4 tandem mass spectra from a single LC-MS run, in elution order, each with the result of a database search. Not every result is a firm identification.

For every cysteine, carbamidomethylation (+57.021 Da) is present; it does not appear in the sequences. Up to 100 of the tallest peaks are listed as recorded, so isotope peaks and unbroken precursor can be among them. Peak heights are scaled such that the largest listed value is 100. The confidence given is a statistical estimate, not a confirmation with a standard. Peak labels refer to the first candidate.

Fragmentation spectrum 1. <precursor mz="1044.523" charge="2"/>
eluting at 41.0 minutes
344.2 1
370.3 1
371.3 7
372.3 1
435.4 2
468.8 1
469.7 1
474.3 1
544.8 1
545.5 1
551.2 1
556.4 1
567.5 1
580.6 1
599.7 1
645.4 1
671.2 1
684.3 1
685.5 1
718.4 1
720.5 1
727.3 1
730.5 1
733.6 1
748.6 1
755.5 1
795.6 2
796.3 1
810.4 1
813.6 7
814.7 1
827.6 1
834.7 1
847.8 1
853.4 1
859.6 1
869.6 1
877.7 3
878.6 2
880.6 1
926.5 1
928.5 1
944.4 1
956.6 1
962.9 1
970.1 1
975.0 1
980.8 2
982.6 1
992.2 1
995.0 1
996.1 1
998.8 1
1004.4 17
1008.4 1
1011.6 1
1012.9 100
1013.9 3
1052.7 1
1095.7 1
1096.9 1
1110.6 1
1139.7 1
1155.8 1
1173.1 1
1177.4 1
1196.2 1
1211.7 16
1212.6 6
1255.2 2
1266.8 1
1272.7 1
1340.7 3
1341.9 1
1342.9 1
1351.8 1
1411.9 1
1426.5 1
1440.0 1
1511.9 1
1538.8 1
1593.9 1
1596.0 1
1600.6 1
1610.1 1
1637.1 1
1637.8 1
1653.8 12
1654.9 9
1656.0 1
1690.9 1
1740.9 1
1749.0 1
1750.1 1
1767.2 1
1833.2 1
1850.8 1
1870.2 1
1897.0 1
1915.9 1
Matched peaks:
| m/z | ion |
|---|---|
| 877.7 | y7 |
| 878.6 | y7+i |
| 1211.7 | b10 |
| 1212.6 | b10+i |
| 1340.7 | b11 |
| 1341.9 | b11+i |
| 1653.8 | b14 |
| 1654.9 | b14+i |
Best match: RLQQTQNQVDEVVDIM[Oxidation]R 0.60

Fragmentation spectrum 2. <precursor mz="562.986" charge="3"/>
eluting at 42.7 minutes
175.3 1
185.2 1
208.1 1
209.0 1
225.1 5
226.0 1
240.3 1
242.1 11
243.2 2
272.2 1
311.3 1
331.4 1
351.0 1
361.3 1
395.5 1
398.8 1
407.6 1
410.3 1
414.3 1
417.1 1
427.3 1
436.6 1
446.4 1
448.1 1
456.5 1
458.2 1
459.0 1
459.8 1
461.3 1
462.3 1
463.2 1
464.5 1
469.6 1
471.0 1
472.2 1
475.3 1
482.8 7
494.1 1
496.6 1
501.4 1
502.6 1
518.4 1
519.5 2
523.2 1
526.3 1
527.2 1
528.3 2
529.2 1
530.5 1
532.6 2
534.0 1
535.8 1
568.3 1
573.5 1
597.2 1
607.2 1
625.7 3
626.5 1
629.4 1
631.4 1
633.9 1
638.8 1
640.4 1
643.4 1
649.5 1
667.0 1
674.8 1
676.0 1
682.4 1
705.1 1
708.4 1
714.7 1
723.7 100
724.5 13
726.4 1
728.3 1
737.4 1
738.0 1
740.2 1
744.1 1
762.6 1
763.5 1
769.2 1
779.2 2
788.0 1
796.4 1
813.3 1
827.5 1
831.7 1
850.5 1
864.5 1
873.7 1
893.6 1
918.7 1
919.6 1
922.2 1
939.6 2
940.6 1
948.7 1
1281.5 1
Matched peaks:
| m/z | ion |
|---|---|
| 225.1 | b2-17 |
| 242.1 | b2 |
| 482.8 | y12^3 |
| 625.7 | y10^2 |
| 723.7 | y12^2 |
Best match: IQPVWIGLHDPQKR 0.90

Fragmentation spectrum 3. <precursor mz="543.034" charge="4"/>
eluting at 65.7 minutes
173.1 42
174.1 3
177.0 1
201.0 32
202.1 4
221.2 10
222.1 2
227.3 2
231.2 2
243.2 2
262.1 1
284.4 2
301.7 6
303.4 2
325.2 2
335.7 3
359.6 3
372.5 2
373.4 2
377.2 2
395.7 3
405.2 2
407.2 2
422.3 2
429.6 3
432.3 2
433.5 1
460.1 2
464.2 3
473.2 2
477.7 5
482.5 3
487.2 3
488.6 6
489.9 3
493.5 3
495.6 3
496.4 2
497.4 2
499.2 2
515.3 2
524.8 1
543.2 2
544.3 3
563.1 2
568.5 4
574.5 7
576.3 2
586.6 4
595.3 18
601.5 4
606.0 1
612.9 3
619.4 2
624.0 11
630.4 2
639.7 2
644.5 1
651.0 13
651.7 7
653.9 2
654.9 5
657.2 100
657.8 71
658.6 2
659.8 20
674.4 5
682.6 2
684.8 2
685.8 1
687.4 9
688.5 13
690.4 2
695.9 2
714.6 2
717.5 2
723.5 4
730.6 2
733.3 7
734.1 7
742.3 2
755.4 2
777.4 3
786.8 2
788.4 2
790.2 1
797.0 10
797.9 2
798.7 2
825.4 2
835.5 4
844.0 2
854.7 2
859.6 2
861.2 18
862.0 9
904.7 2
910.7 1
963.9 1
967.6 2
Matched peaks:
| m/z | ion |
|---|---|
| 173.1 | a2 |
| 201.0 | b2 |
| 595.3 | y10^2 |
| 601.5 | y5 |
| 657.2 | y16^3 |
| 659.8 | y11^2 or b17-18^3 |
| 687.4 | b6-18 |
| 797.0 | y13^2 |
| 861.2 | y14^2 or b15-18^2 |
Best match: TVTFQQFQEAMKELGQKR 0.99
Organism: Sus scrofa

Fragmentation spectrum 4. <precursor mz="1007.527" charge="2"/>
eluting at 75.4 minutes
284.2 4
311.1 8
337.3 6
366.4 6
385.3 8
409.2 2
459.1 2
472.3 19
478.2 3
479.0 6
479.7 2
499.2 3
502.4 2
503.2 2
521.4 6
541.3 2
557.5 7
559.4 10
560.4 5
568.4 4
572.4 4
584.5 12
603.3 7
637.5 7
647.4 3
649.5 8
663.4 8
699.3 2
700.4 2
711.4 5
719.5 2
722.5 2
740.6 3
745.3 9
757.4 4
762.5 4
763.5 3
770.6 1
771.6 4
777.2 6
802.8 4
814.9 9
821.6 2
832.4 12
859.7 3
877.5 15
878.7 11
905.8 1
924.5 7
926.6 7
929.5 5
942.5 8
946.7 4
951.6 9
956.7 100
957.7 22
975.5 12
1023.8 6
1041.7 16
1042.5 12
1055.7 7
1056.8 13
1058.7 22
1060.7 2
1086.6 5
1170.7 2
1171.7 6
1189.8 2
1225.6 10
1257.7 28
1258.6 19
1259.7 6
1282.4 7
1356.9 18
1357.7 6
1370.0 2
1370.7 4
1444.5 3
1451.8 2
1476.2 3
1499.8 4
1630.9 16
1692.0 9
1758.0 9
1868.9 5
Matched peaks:
| m/z | ion |
|---|---|
| 385.3 | y3 |
| 472.3 | y4 |
| 559.4 | y5 |
| 560.4 | y5+i |
| 722.5 | y13^2 |
| 740.6 | b7-17 |
| 745.3 | y6 |
| 757.4 | b7 |
| 859.7 | y7 |
| 877.5 | y16^2 |
| 942.5 | b9-17 |
| 956.7 | y8 |
| 957.7 | y8+i |
| 1041.7 | b10-17 |
| 1042.5 | b10-17+i |
| 1055.7 | y9 |
| 1058.7 | b10 |
| 1170.7 | y10 |
| 1257.7 | y11 |
| 1258.6 | y11+i |
| 1356.9 | y12 |
| 1357.7 | y12+i |
Best match: LFPVNSVSDVPNWSSPLR 0.99

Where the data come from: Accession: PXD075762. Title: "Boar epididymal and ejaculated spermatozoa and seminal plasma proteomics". Biological source: Sus scrofa domesticus. SDS protein extraction, SDS-PAGE (4-20%) cut into 20 bands, in-gel digestion, C18 zip-tip cleanup; nanoLC (PepMap C18 50 cm, 90 min gradient) on LTQ Orbitrap Velos, positive DDA top-20 CID. Sample conditions: strain: Pietrain; material: epididymal spermatozoa; health: mature fertile; fraction: gel band 17; extract: SDS extraction, SDS-PAGE in-gel tryptic digest. The protease used was trypsin. The measurements used LTQ Orbitrap Velos as the mass spectrometer and CID for fragmentation. Fragment masses are of low resolution, good to about 0.5 m/z.